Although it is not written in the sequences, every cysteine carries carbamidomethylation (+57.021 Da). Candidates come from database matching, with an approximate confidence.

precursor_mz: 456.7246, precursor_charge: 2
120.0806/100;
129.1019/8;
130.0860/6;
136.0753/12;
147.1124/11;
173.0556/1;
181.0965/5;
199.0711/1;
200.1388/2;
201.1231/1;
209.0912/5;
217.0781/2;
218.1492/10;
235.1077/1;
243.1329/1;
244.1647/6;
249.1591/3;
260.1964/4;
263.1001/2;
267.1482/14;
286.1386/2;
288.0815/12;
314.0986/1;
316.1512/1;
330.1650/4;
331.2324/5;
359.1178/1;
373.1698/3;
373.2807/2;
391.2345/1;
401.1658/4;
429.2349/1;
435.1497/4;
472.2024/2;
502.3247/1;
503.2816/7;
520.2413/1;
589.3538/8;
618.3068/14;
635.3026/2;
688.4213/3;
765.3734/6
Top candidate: FFDGDLAK
Confidence: 99%
Not ruled out: none in contention
Formula: C43H61N9O13 | Calculated monoisotopic mass: 911.4389 Da | Mass error: -4.6 ppm | Share of listed intensity explained: 75% | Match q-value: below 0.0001 | Organism: Mus musculus | Observed mass: 911.435 Da | Stretches of unproven order: G4-D5
Peak assignments: 120.0806 [immonium F] | 129.1019 [y1-H2O] | 130.0860 [y1-NH3] | 147.1124 [y1] | 173.0556 [int(DG)] | 200.1388 [y2-H2O] | 201.1231 [y2-NH3] | 218.1492 [y2] | 235.1077 [int(FD-CO)] | 263.1001 [int(FD)] | 267.1482 [a2] | 286.1386 [int(GDL)] | 288.0815 [int(DGD)] | 331.2324 [y3] | 401.1658 [int(DGDL)] | 429.2349 [y4-NH3] | 435.1497 [int(FDGD)] | 503.2816 [y5] | 618.3068 [y6] | 765.3734 [y7]

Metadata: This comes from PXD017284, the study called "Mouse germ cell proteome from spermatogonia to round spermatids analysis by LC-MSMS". Organism: Mus musculus. The sample: material: male germ cells; fraction: fraction 1. The peptides result from digestion with trypsin. Fragmentation by HCD; spectra measured on Q Exactive HF.